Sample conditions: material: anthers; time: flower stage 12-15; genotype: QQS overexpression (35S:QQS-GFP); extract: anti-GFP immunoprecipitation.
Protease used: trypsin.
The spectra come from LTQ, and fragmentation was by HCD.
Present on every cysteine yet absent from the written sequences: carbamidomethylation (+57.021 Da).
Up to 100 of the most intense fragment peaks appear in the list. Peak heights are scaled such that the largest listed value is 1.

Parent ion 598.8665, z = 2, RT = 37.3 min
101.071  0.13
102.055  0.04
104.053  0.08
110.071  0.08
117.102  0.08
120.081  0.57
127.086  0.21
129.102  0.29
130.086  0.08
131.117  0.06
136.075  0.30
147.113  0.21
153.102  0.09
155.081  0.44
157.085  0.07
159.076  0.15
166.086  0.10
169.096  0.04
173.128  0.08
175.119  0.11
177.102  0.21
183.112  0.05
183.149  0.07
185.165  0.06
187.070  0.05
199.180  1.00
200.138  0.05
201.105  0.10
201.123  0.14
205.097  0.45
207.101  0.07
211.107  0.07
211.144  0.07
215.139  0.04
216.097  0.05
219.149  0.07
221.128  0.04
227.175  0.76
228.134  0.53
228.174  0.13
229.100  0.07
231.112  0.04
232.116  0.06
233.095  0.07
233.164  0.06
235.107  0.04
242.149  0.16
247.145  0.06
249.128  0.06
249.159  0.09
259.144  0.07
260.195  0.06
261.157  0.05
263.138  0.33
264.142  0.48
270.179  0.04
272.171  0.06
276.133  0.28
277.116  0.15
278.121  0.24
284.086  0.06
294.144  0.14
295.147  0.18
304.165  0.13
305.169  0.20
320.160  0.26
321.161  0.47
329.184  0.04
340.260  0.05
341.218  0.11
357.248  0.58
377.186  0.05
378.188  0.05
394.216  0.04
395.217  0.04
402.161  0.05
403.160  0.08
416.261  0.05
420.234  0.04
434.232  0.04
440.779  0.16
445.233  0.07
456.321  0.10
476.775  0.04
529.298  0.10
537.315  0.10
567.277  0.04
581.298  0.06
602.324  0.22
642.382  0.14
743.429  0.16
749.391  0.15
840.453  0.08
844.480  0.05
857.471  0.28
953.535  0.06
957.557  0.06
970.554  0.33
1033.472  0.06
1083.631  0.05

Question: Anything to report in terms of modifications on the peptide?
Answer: Modifications to report: none.

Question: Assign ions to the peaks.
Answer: 102.055 is E immonium, 129.102 is y1-H2O, 130.086 is y1-NH3, 147.113 is y1, 199.180 is a2, 227.175 is b2, 260.195 is y2, 329.184 is int LNT, 340.260 is b3, 341.218 is int LLN, 357.248 is y3, 402.161 is int NTGE, 420.234 is y8-H2O 2+, 456.321 is y4, 476.775 is y9-H2O 2+, 642.382 is y6, 743.429 is y7, 840.453 is y8-NH3, 857.471 is y8, 953.535 is y9-NH3, 970.554 is y9, 1083.631 is y10

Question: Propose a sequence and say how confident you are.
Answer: ILLNTGEVPIK (confident)

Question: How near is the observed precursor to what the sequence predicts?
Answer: The deviation from the calculated m/z of 598.8661 is +0.7 ppm.